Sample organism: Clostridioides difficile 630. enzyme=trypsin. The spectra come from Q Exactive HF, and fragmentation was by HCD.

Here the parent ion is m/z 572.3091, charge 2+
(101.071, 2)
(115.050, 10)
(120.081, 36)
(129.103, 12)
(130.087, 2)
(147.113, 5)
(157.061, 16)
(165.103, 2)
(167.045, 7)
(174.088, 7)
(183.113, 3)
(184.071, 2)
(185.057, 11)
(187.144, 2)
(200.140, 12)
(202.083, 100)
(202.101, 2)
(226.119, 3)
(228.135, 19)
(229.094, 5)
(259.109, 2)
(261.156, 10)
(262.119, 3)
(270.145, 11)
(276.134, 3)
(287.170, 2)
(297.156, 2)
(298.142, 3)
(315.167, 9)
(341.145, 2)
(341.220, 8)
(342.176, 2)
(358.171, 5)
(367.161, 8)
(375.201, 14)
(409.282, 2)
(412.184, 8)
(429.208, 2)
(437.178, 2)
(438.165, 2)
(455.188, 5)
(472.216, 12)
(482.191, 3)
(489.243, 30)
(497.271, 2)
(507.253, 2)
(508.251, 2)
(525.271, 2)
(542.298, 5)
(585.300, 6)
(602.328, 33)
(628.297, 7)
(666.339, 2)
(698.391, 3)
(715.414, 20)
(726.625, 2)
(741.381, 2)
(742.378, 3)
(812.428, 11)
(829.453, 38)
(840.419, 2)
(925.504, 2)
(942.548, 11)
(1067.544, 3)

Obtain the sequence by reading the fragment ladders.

Given a precursor m/z of 572.3091 and a charge of 2+, the neutral mass equals 1142.604 Da.

y ladder from the C-terminus, baseline water + proton = 19.018:
y1 147.113: +128.095 = K
y2 261.156: +114.043 = N
y3 375.201: +114.045 = N
y4 489.243: +114.042 = N
y5 602.328: +113.085 = L/I
y6 715.414: +113.086 = L/I
y7 829.453: +114.039 = N
y8 942.548: +113.095 = L/I
From the end of the y ladder to the whole peptide (MH+): 201.06 = a gap that could be N + S

From a start of one proton (1.007), the b ions read from the N-terminal end:
b2 202.083: +201.076 = a gap that could be N + S
b3 315.167: +113.084 = L/I
b4 429.208: +114.041 = N
b5 542.298: +113.090 = L/I

Combined: <gap 201.076>LNLLNNNK. These steps give only the mass of each gap. L stands for leucine or isoleucine, which have the same mass.

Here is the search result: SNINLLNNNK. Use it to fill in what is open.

Gap 201.076 -> SN (201.075)
Its calculated mass is 1142.604 Da, and the precursor gives 1142.604.

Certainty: almost certain
Matched peaks: 202.083 = b(2) | 829.453 = y(7) | 602.328 = y(5) | 489.243 = y(4) | 715.414 = y(6) | 228.135 = internal-NI | 375.201 = y(3) | 129.103 = y(1)-H2O | 200.140 = internal-NI-CO | 472.216 = y(4)-NH3 | 185.057 = b(2)-NH3 | 942.548 = y(8) | 812.428 = y(7)-NH3 | 261.156 = y(2) | 315.167 = b(3) | 341.220 = internal-INL | 412.184 = b(4)-NH3 | 174.088 = a(2) | 585.300 = y(5)-NH3 | 229.094 = internal-NN | 147.113 = y(1) | 358.171 = y(3)-NH3 | 542.298 = b(5) | 298.142 = b(3)-NH3 | 698.391 = y(6)-NH3 | 429.208 = b(4) | 342.176 = internal-NIN | 184.071 = b(2)-H2O | 925.504 = y(8)-NH3 | 525.271 = b(5)-NH3 | 297.156 = b(3)-H2O | 287.170 = a(3) | 130.087 = y(1)-NH3